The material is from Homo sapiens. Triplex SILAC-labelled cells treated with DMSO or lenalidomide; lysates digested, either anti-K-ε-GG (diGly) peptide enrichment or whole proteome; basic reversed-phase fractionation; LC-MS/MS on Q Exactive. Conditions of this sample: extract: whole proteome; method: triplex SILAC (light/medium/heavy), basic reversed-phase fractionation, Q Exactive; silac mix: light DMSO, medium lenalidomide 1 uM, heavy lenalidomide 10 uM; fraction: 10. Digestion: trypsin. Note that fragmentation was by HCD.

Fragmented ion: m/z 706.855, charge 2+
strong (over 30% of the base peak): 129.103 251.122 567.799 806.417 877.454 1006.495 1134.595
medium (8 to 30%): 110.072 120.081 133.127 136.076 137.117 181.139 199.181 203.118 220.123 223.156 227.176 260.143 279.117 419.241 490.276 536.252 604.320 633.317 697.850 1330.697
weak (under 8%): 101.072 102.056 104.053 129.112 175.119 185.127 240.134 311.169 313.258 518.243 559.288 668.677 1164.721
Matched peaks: [(175.119, "y(1) +R"), (419.241, "y(3) +PF"), (490.276, "y(4) +A"), (604.320, "y(5) +N"), (806.417, "y(7) +TT"), (877.454, "y(8) +A"), (1006.495, "y(9) +E"), (1134.595, "y(10) +K"), (567.799, "y(10)²⁺"), (633.317, "y(11)²⁺ +M"), (279.117, "b(2) +FM"), (536.252, "b(4) +KE"), (559.288, "y(10)-NH3²⁺"), (518.243, "b(4)-H2O"), (251.122, "a(2)"), (697.850, "precursor-H2O²⁺"), (260.143, "MK internal"), (102.056, "immonium E"), (104.053, "immonium M"), (120.081, "immonium F"), (129.112, "immonium R")]
Matches:
  FMKEATTNAPFR (firm)
Mods: none
Monoisotopic mass: 1411.6918 Da
Protein's organism: Homo sapiens
Stretches of unproven order: P10-F11